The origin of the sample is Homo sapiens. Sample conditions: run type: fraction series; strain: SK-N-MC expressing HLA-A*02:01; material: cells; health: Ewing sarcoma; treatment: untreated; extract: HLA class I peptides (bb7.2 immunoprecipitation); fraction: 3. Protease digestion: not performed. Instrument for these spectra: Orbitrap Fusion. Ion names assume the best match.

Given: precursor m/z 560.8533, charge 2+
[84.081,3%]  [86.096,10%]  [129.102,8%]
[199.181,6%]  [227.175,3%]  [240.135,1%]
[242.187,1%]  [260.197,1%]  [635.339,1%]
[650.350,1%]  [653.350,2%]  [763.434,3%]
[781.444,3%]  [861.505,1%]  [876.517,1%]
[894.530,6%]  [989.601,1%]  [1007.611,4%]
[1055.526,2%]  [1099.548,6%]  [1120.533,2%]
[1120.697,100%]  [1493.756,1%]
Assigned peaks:
y2 +KL	260.20
y5 +YTE	653.35
y6 +K	781.44
y7 +L	894.53
y8 +L	1007.61
b2 +LL	227.18
b7	861.51
b8 +K	989.60
y2-H2O	242.19
y5-H2O	635.34
y6-H2O	763.43
y7-H2O	876.52
a2	199.18
precursor	1120.70
imm K-NH3	84.08
imm L/I	86.10
Leading candidate: LLLKYTEKL
Conf.: firm
Modifications: none
Monoisotopic mass: 1119.6903 Da
Precursor mass error: +1.5 ppm
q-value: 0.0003
Neutral mass: 1119.692 Da